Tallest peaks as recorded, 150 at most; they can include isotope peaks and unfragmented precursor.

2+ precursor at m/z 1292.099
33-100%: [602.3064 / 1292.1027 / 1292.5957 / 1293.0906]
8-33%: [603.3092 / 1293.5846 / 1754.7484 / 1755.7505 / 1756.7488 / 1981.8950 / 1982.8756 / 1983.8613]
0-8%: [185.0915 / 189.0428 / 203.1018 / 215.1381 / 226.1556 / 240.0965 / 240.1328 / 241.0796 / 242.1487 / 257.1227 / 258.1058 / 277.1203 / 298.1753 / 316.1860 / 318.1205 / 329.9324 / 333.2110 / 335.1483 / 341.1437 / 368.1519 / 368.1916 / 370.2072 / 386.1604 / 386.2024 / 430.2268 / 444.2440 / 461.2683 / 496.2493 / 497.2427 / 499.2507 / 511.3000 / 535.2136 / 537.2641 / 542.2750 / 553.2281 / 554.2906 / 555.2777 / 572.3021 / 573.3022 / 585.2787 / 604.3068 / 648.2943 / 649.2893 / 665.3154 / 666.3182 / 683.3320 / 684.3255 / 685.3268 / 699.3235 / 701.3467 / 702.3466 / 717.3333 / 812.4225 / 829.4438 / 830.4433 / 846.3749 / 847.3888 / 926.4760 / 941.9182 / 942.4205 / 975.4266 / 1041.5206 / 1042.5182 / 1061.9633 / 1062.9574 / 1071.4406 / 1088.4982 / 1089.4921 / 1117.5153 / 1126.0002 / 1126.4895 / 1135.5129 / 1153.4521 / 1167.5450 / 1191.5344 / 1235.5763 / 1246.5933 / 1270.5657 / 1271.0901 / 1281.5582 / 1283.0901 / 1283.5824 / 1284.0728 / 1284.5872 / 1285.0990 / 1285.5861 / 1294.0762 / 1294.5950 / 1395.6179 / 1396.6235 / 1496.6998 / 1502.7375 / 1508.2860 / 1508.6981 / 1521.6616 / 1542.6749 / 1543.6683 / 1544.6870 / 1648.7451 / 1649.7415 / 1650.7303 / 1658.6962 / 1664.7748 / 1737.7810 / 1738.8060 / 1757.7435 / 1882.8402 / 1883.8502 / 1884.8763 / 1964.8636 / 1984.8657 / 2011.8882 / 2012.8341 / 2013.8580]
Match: TTLQQEKPDFC(+57.02)FLEEDPGIC(+57.02)R
Probability: 99%
Modifications: carbamidomethylation on C11 and carbamidomethylation on C20
Chemical formula: C111H171N29O38S2
Monoisotopic mass: 2582.1781 Da
Protein: Tissue factor pathway inhibitor (TFPI, P10646)
Location: 115-135
Taxon: Homo sapiens
Order not shown by the fragments: P8-D9, P17-I19, C20-R21
Fragment annotation: y2 (335.15), y5 (602.31), y6 (717.33), y7 (846.37), y8 (975.43), y9 (1088.50), y10 (1235.58), y11 (1395.62), y12 (1542.67), y14 (1754.75), y15 (1882.84), y15²⁺ (941.92), y16 (2011.89), b2 (203.10), b3 (316.19), b4 (444.24), b5 (572.30), b6 (701.35), b7 (829.44), b9 (1041.52), b16 (1981.90), y2-NH3 (318.12), y5-NH3 (585.28), y6-H2O (699.32), y17-NH3²⁺ (1061.96), y18-NH3²⁺ (1126.00), b2-H2O (185.09), b3-H2O (298.18), b5-H2O (554.29), b5-NH3 (555.28), b6-H2O (683.33), b6-NH3 (684.33), b7-NH3 (812.42), b16-NH3 (1964.86), prec-H2O²⁺ (1283.09), prec-NH3²⁺ (1283.58), int(TL) (215.14), int(KP) (226.16), int(QE-H2O) (240.10), int(LQ) (242.15), int(QQ) (257.12), int(QE) (258.11), int(QEK-H2O) (368.19), int(LQQ) (370.21), int(QEK) (386.20), int(LQQE) (499.25), b5 isotope (573.30), y5 isotope (603.31), y5 2nd isotope (604.31), b6-NH3 isotope (685.33), b6 isotope (702.35), b7 isotope (830.44), y15²⁺ isotope (942.42), b9 isotope (1042.52), y9 isotope (1089.49), y11 isotope (1396.62), y12 isotope (1543.67), y14 isotope (1755.75), y14 2nd isotope (1756.75), y14 3rd isotope (1757.74), y15 isotope (1883.85)

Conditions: The biological material was derived from Homo sapiens. Experimental condition: strain: K562; treatment: none (nuclear proteome); extract: nuclear extract, FASP digest; method: label-free, SAX fractionation; fraction: SAX pH 3. The peptides come from proteins digested with trypsin. Peptide fragmentation: HCD.